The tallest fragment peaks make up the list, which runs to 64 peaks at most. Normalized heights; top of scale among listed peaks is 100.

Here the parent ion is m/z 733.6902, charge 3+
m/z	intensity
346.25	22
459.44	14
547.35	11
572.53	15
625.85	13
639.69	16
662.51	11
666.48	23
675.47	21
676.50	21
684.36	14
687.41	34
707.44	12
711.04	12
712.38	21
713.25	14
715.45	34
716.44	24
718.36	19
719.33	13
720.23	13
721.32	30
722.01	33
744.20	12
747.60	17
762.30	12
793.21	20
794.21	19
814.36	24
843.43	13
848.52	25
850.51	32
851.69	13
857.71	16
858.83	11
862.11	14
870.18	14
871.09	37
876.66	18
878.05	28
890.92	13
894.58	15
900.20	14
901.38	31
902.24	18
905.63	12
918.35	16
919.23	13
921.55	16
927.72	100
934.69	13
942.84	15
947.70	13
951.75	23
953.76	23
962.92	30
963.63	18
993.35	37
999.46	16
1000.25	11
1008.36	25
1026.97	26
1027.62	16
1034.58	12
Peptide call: DGKFVEATWDEAYDLIAQK
P(correct): 99%
Next best: none in contention
Modified residues: none | Molecular formula: C100H147N23O33 | Precursor mass error: -2.0 ppm | Observed mass: 2198.049 Da
Peak identities: 346.25: y3, 459.44: y4, 547.35: b5, 572.53: y5, 675.47: b12^2, 687.41: y6, 814.36: b14^2, 848.52: b8, 850.51: y7, 851.69: y7 13C, 871.09: b15^2, 876.66: y15^2, 921.55: y8, 927.72: b16^2, 962.92: b17^2, 1026.97: b18^2, 1034.58: b9

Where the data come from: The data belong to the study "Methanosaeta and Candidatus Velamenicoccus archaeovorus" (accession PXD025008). Sample details: run type: fraction series; organism: Methanosaeta and Candidatus Velamenicoccus archaeovorus (enrichment culture); material: cells; medium: methanogenic medium with limonene as carbon source; fraction: gel slice 10. enzyme=trypsin. The instrument was LTQ Orbitrap Velos, and the fragmentation method was CID. Fragment tolerance: 0.5 m/z.